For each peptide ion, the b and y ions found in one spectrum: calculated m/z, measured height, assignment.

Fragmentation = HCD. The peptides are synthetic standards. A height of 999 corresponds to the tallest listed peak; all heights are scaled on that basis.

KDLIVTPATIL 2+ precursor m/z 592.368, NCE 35
132.102	263	y1
244.129	169	b2
245.186	464	y2
335.710	19	b6++
346.234	27	y3
357.213	144	b3
384.237	46	b7++
419.755	22	b8++
470.297	280	b4
514.324	165	y5
569.366	532	b5
615.371	92	y6
670.413	999	b6
767.466	27	b7
838.503	445	b8
939.551	799	b9
1052.635	92	b10

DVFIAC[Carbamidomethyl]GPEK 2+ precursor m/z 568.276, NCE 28
147.113	162	y1
215.103	423	b2
362.171	454	b3
373.208	27	y3
430.230	87	y4
461.229	277	y8++
475.255	83	b4
546.292	60	b5
590.260	222	y5
661.297	999	y6
774.381	549	y7
921.450	638	y8

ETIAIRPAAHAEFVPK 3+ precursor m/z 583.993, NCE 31
147.113	111	y1
231.098	163	b2
244.166	999	y2
343.234	40	y3
344.182	27	b3
414.224	104	y7++
415.219	19	b4
449.743	13	y8++
462.269	3	b9++
490.302	34	y4
528.303	4	b5
530.799	93	b10++
533.788	29	y10++
566.317	110	b11++
611.838	98	y11++
619.345	53	y5
630.838	330	b12++
668.380	186	y12++
684.404	18	b6
690.382	228	y6
703.899	499	y13++
704.373	512	b13++
753.907	59	b14++
760.441	321	y14++
810.965	52	y15++
827.441	21	y7
852.494	9	b8
898.478	11	y8
923.531	105	b9
1060.590	14	b10
1066.568	21	y10
1131.627	5	b11
1260.670	5	b12

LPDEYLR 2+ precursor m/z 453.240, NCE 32
175.119	108	y1
211.144	35	b2
288.203	43	y2
326.171	8	b3
396.698	999	y6++
451.266	165	y3
455.214	5	b4
580.309	445	y4
618.277	13	b5
695.336	943	y5
792.389	517	y6

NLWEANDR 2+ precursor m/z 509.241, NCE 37
175.119	376	y1
228.134	145	b2
290.146	24	y2
404.189	61	y3
414.214	78	b3
475.226	452	y4
604.269	637	y5
790.348	999	y6
903.432	18	y7

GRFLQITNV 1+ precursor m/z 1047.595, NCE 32
214.130	447	b2
232.129	126	y2
333.177	112	y3
361.198	347	b3
474.282	572	b4
602.341	580	b5
715.425	361	b6
816.473	394	b7
834.472	263	y7
930.516	999	b8

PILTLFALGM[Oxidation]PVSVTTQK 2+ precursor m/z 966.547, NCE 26
147.113	87	y1
211.144	508	b2
275.171	54	y2
324.228	417	b3
376.219	167	y3
425.276	439	b4
477.267	392	y4
538.360	308	b5
576.335	96	y5
663.367	323	y6
685.428	364	b6
756.465	425	b7
762.436	33	y7
859.488	838	y8
869.549	281	b8
926.571	114	b9
1006.524	221	y9
1063.545	999	y10
1073.606	182	b10
1176.629	511	y11
1247.666	461	y12
1269.728	70	b12
1394.735	514	y13
1507.819	110	y14
1608.867	128	y15

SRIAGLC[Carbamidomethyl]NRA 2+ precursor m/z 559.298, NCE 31
244.140	346	b2
514.775	750	b9++
520.230	247	y4
598.367	231	b6
690.335	679	y6
758.398	235	b7
761.372	839	y7
874.456	999	y8

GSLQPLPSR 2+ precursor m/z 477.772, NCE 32
145.061	10	b2
175.119	43	y1
236.648	1	y4++
258.145	28	b3
262.151	9	y2
285.174	13	y5++
359.204	130	y3
386.203	11	b4
472.288	34	y4
483.256	2	b5
569.341	999	y5
697.399	69	y6
810.483	8	y7

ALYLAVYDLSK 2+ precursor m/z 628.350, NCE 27
147.113	17	y1
185.128	260	b2
234.145	55	y2
347.229	56	y3
348.192	547	b3
398.216	2	y7++
454.758	14	y8++
461.276	89	b4
462.256	84	y4
532.313	73	b5
536.290	62	y9++
592.832	3	y10++
625.319	265	y5
631.381	25	b6
724.388	375	y6
795.425	999	y7
908.509	464	y8
1071.572	415	y9
1184.656	5	y10

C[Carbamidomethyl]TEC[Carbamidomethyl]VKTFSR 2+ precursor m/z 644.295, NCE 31
175.119	146	y1
262.086	363	b2
262.151	128	y2
391.128	283	b3
409.219	243	y3
449.234	208	y7++
510.267	694	y4
513.755	328	y8++
551.159	203	b4
557.239	69	b9++
564.279	374	y9++
638.362	999	y5
650.227	90	b5
737.430	493	y6
879.370	25	b7
897.461	749	y7
1026.504	866	y8
1127.551	156	y9

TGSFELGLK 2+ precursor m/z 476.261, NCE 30
147.113	289	y1
159.076	820	b2
246.108	201	b3
260.197	68	y2
317.218	304	y3
353.710	72	y6++
393.177	20	b4
397.226	94	y7++
425.737	24	y8++
430.302	328	y4
559.345	552	y5
706.413	593	y6
793.445	999	y7
850.467	758	y8

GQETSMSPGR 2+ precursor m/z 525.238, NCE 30
175.119	138	y1
186.087	641	b2
232.140	46	y2
315.130	60	b3
329.193	316	y3
416.225	376	y4
547.266	349	y5
634.298	556	y6
735.345	732	y7
864.388	999	y8

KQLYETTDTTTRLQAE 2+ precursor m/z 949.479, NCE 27
148.060	56	y1
219.098	63	y2
257.161	345	b2
347.156	61	y3
370.245	556	b3
460.240	81	y4
460.246	81	y8++
533.308	407	b4
616.341	122	y5
662.351	444	b5
717.389	189	y6
719.862	122	b12++
763.398	198	b6
776.404	249	b13++
818.437	229	y7
840.434	999	b14++
864.446	152	b7
875.952	858	b15++
885.431	334	y15++
919.484	752	y8
979.473	380	b8
1034.511	425	y9
1135.559	598	y10
1236.607	891	y11
1365.649	484	y12
1528.713	305	y13
1641.797	143	y14